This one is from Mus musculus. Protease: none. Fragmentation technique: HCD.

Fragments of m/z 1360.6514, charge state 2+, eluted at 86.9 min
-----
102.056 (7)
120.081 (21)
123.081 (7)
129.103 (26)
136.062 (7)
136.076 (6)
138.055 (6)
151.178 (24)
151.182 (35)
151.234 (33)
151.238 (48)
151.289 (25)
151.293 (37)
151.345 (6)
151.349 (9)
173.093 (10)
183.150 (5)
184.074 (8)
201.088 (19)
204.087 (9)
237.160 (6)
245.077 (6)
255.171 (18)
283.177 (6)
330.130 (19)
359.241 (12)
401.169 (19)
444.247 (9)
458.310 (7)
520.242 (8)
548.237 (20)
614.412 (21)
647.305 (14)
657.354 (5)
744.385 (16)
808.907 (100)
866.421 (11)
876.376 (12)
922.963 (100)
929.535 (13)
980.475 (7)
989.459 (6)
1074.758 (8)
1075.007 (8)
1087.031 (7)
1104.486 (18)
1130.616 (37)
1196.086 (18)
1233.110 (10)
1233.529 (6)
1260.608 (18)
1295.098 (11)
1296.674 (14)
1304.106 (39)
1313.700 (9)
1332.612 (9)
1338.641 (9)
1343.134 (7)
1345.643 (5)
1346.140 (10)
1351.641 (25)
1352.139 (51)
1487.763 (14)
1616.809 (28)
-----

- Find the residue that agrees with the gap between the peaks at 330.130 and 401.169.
  With a residue mass of 71.037, alanine (A) matches the gap of 71.039.

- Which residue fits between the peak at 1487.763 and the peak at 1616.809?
  It works out to 129.046, which fits glutamate (E) (residue mass 129.043).

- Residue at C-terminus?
  Leucine or isoleucine, i.e. L/I.

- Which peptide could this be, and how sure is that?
  AEEAFVNDIDESSPGTEWERVARL, probability 99%

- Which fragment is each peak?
  * 102.056 = imm E
* 120.081 = imm F
* 173.093 = a2
* 201.088 = b2
* 245.077 = internal DE
* 330.130 = b3
* 359.241 = y3
* 401.169 = b4
* 458.310 = y4
* 520.242 = a5
* 548.237 = b5
* 614.412 = y5
* 647.305 = b6
* 744.385 = y13^2
* 808.907 = y14^2
* 866.421 = y15^2
* 876.376 = b8
* 922.963 = y16^2
* 929.535 = y7
* 980.475 = y17^2
* 989.459 = b9
* 1087.031 = y19^2
* 1104.486 = b10
* 1196.086 = y21^2
* 1233.529 = b11
* 1260.608 = y22^2
* 1295.098 = b23^2
* 1296.674 = y11-NH3
* 1313.700 = y11
* 1351.641 = p-H2O^2
* 1352.139 = p-NH3^2
* 1487.763 = y13
* 1616.809 = y14

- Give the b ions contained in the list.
  b2, b3, b4, b5, b6, b8, b9, b10, b11 and b23.